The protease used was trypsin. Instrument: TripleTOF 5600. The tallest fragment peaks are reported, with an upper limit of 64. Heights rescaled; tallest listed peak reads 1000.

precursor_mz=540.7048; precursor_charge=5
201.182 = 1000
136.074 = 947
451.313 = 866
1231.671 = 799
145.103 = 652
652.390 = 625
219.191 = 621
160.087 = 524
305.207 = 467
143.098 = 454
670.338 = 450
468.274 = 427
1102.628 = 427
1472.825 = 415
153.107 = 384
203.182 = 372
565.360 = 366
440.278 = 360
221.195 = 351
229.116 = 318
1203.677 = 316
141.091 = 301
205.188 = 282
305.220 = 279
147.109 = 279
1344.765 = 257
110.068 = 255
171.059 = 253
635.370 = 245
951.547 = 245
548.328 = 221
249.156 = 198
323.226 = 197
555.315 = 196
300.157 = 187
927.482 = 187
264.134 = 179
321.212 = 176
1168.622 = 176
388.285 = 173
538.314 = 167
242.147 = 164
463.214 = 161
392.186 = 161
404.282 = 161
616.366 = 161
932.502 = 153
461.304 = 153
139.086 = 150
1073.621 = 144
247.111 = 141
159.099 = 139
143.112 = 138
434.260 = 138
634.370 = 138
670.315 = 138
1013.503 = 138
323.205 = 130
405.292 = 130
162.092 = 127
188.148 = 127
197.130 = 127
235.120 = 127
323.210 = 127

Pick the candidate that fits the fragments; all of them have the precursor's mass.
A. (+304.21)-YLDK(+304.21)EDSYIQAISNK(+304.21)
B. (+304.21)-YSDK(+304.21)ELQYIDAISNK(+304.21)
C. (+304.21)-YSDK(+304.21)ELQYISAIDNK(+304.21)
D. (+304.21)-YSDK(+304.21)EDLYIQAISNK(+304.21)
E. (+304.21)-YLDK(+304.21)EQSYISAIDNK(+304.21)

B ((+304.21)-YSDK(+304.21)ELQYIDAISNK(+304.21)). Match counts for b and y ions: 5 for A, 12 for B, 10 for C, 9 for D and 5 for E.

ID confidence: 99%
Fragment ions: 451.31 [y1+], 565.36 [y2+], 652.39 [y3+], 951.55 [y6+], 468.27 [b1+], 555.32 [b2+], 670.34 [b3+], 1102.63 [b4+], 1231.67 [b5+], 1344.77 [b6+], 1472.83 [b7+], 932.50 [b10++], 548.33 [y2-NH3+], 634.37 [y3-H2O+], 635.37 [y3-NH3+], 440.28 [a1+], 1203.68 [a5+], 300.16 [internal IDA], 136.07 [Y immonium]